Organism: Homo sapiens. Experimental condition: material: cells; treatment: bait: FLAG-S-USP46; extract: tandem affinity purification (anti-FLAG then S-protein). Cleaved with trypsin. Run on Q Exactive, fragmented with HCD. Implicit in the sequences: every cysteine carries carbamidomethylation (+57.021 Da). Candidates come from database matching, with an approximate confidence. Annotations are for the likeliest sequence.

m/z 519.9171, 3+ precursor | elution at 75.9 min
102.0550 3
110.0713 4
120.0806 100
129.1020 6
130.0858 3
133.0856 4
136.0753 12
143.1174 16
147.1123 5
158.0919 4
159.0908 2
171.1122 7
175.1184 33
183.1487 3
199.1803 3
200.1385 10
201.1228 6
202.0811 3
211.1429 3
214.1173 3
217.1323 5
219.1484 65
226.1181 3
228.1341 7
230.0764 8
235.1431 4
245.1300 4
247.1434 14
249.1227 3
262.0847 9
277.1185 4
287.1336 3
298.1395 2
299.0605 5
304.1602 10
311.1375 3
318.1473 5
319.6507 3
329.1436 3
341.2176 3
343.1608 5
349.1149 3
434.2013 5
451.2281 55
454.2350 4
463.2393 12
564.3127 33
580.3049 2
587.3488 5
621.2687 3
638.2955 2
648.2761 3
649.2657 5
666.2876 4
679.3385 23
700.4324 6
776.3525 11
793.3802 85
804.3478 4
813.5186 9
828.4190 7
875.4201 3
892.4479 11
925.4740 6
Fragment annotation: [(175.1184, "y1"), (304.1602, "y2"), (451.2281, "y3"), (226.1181, "y3^2"), (564.3127, "y4"), (679.3385, "y5"), (793.3802, "y6"), (892.4479, "y7"), (171.1122, "b2"), (318.1473, "b3"), (666.2876, "b6"), (158.0919, "y1-NH3"), (287.1336, "y2-NH3"), (434.2013, "y3-NH3"), (776.3525, "y6-NH3"), (875.4201, "y7-NH3"), (648.2761, "b6-H2O"), (649.2657, "b6-NH3"), (143.1174, "a2"), (638.2955, "a6"), (202.0811, "internal NS"), (214.1173, "internal VN"), (219.1484, "internal FV-CO"), (230.0764, "internal ND"), (247.1434, "internal FV"), (249.1227, "internal FE-CO"), (262.0847, "internal M[Oxidation]N"), (277.1185, "internal FE"), (329.1436, "internal VND"), (343.1608, "internal NDI"), (349.1149, "internal M[Oxidation]NS"), (102.0550, "imm E"), (120.0806, "imm F")]
ID: GIM[Oxidation]NSFVNDIFER, 0.99
Monoisotopic mass: 1556.7293 Da
Mass error: +0.1 ppm
Explained intensity: 78%
Neutral mass: 1556.729 Da
Specificity: one end was not made by the enzyme
Order taken from the database: G1-I2, N4-F6